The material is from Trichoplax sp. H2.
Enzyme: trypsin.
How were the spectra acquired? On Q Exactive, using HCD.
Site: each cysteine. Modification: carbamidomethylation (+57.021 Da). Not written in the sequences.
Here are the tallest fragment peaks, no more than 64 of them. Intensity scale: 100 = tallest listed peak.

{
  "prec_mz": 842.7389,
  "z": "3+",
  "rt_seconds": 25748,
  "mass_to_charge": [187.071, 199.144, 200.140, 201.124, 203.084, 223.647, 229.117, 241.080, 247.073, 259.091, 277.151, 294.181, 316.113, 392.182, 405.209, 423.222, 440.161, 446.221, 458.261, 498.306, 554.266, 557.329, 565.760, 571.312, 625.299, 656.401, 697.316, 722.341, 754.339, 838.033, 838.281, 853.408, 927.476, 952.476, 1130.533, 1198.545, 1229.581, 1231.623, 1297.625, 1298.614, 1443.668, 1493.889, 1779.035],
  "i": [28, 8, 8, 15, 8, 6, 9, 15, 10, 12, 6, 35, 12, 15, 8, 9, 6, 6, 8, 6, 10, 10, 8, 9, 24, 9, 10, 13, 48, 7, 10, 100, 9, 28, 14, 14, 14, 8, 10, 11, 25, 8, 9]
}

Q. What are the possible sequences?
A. GEEEEVSIKEVVDMVVEAMEFK
Estimated probability: 0.99

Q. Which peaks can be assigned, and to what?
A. 187.07 (b(2)+), 199.14 (internal VV), 201.12 (internal SI), 203.08 (internal AM), 229.12 (internal EV), 241.08 (internal EE-H2O), 247.07 (internal DM), 259.09 (internal EE), 277.15 (y(2)-NH3+), 294.18 (y(2)+), 316.11 (b(3)+), 405.21 (y(3)-H2O+), 423.22 (y(3)+), 458.26 (internal SIKE), 554.27 (y(4)+), 565.76 (b(10)++), 625.30 (y(5)+), 722.34 (b(13)++), 754.34 (y(6)+), 853.41 (y(7)+), 927.48 (y(16)++), 952.48 (y(8)+), 1130.53 (b(10)+), 1198.55 (y(10)+), 1229.58 (b(11)+), 1297.63 (y(11)+), 1443.67 (b(13)+)

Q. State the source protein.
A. GDP-L-fucose synthase (TRIADDRAFT_14880, B3RSB0, Trichoplax adhaerens), residues 235 to 256.

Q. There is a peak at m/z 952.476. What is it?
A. m/z 952.476 is labelled y(8)+, which refers to the last 8 residues (VVEAMEFK), charge 1+.

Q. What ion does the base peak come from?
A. The ion observed at m/z 853.408 is y(7)+. It represents the last 7 residues (VEAMEFK), charge 1+.